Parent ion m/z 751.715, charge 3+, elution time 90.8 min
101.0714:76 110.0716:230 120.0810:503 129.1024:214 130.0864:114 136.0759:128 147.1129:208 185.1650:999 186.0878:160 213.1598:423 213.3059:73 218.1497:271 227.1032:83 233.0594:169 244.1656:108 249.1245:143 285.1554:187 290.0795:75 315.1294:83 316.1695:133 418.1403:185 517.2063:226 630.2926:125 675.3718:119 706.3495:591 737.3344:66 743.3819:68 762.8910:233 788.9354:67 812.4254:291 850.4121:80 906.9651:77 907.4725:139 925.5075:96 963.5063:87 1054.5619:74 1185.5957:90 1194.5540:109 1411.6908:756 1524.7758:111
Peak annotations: y1 (147.1129), y2 (218.1497), y6 (675.3718), y7 (812.4254), y8 (925.5075), y9 (1054.5619), y10 (1185.5957), y12 (1411.6908), y12(2+) (706.3495), y13 (1524.7758), y13(2+) (762.8910), b2 (213.1598), b3 (316.1695), b6 (630.2926), y1-H2O (129.1024), y1-NH3 (130.0864), a2 (185.1650), int GQ (186.0878), int PE (227.1032), int CE (233.0594), int GQV (285.1554), int CEG (290.0795), int EGQ (315.1294), int CEGQ (418.1403), int PEMEIH (737.3344), Imm-Q (101.0714), Imm-H (110.0716)
Leading candidate: LVCEGQVLPEMEIHLQTDAK (firm, 99%)
Bonds covered: 12 of 19
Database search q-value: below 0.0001
From protein: Heat shock protein 75 kDa, mitochondrial (Trap1, Q9CQN1)
Position in protein: 133-152
Species: Mus musculus
Precursor neutral mass: 2252.123 Da
Residues the ladder does not order: L1-V2, E4-Q6, P9-E10, L15-D18

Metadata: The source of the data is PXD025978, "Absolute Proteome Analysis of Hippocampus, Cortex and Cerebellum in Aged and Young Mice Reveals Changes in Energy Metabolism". Sample organism: Mus musculus. Recorded for this sample: strain: C57BL/10J; extract: SDS lysate, MED FASP LysC and trypsin digest. Cleavage enzyme: trypsin. Instrument: Q Exactive HF; fragmentation: HCD.